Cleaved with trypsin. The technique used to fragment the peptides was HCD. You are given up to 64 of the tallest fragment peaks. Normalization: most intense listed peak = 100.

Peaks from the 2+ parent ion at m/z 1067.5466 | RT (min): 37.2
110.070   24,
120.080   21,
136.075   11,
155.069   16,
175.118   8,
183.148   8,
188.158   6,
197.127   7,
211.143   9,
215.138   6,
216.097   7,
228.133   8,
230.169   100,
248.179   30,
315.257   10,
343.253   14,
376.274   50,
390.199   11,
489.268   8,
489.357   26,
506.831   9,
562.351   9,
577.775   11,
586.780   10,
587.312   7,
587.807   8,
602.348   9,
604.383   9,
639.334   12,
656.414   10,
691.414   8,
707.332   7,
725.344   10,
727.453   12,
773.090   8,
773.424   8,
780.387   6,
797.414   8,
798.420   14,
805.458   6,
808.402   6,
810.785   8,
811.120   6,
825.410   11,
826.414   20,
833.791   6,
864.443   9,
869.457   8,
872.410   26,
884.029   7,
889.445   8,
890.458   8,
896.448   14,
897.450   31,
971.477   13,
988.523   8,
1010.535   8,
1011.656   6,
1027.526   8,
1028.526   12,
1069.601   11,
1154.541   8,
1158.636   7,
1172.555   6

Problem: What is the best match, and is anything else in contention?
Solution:
- (tmt)-C(cam)VLFDFMDSVSDLK(tmt) 0.99

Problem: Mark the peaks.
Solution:
y1	376.27
y2	489.36
y3	604.38
y4	691.41
b1	390.20
b2	489.27
b3	602.35
b5	864.44
immonium F	120.08
tag ion	230.17

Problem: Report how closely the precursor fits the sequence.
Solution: The mass error is -4.9 ppm, as the calculated m/z is 1067.5519.